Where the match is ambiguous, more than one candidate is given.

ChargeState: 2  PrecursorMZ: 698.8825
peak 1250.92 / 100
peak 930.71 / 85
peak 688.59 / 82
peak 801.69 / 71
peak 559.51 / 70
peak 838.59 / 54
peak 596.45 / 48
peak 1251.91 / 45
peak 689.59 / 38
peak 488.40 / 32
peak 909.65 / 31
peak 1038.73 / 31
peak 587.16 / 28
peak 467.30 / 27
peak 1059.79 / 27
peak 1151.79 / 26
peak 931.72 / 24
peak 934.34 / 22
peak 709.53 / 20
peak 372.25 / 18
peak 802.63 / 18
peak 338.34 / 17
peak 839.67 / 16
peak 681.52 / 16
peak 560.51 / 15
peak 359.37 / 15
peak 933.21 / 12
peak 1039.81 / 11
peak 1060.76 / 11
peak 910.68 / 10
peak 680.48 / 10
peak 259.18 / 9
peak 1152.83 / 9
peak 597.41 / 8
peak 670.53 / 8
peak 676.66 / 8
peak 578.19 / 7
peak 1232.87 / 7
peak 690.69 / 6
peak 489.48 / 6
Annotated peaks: b3 = 338.34; y3 = 359.37; b4 = 467.30; y4 = 488.40; y4+i = 489.48; y5 = 559.51; y5+i = 560.51; y10-H2O^2 = 578.19; y10^2 = 587.16; b5 = 596.45; b5+i = 597.41; y6-H2O = 670.53; a6 = 681.52; y6 = 688.59; y6+i = 689.59; b6 = 709.53; y7 = 801.69; y7+i = 802.63; b7 = 838.59; b7+i = 839.67; b8 = 909.65; b8+i = 910.68; y8 = 930.71; y8+i = 931.72; b9 = 1038.73; b9+i = 1039.81; y9 = 1059.79; y9+i = 1060.76; b10 = 1151.79; b10+i = 1152.83; b11-H2O = 1232.87; b11 = 1250.92; b11+i = 1251.91
Sequence: [Gln->pyro-Glu]-QLLEELEAELVK
Conf.: firm
Matched intensity: 92%
Backbone bonds with an ion: 10 of 11
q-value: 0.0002
Measured neutral mass: 1395.750 Da
Order not fixed by the main ion series: Q1-L2

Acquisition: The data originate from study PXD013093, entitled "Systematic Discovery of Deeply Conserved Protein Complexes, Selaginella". Species: Selaginella moellendorffii. Sample details: run type: fraction series; material: green tissue; extract: native protein extract, size exclusion chromatography; fraction: SEC fraction 23. For digestion, trypsin was used. The mass spectrometer used for acquisition was Orbitrap Fusion Lumos. The fragment scans are low resolution (about ±0.5 m/z).